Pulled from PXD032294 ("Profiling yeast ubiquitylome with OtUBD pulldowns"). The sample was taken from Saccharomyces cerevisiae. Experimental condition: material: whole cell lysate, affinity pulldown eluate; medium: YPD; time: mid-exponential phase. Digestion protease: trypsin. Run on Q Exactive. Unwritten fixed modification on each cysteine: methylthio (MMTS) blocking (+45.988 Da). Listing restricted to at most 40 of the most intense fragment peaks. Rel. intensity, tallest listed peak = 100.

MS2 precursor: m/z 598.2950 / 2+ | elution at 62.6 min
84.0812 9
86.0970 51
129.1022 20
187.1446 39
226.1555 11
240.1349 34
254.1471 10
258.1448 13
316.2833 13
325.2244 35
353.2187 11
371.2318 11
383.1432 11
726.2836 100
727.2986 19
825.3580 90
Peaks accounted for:
y3 +SCK: 383.1432
y7: 726.2836
y8 +V: 825.3580
b3 +VGT: 258.1448
b4 +I: 371.2318
b3-18: 240.1349
b4-18: 353.2187
a2: 129.1022
imm K-17: 84.0812
imm L/I: 86.0970
Proposed sequence: VGTIVGGQTSCK
Chance of being right: 0.90
Modified residues: only the fixed ones; Calculated monoisotopic mass: 1194.5737 Da; Species: Saccharomyces cerevisiae; Neutral mass: 1194.575 Da